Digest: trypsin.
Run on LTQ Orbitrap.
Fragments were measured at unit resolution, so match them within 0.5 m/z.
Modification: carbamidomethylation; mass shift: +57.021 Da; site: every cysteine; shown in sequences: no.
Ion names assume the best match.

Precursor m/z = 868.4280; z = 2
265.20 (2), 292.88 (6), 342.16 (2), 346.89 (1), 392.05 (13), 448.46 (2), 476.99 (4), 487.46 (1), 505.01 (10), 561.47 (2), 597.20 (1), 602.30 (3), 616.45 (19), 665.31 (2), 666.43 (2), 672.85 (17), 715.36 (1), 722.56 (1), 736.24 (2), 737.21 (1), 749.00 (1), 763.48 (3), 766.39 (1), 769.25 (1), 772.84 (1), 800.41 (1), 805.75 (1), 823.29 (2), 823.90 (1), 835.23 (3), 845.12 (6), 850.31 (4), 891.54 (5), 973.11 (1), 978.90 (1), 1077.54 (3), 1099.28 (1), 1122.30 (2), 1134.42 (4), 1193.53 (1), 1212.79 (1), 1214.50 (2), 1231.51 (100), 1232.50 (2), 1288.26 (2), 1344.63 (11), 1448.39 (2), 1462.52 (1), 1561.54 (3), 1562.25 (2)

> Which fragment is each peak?
b2 292.88 | b3 392.05 | b4 505.01 | y5 561.47 | b5 602.30 | y11++ 616.45 | y12++ 672.85 | y7 763.48 | b7 845.12 | y8 891.54 | y9 1077.54 | y10 1134.42 | y11 1231.51 | y11 iso1 1232.50 | y12 1344.63 | b14 1561.54

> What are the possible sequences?
YEVLPGWQSDISSVR - 0.99

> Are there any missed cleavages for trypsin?
No.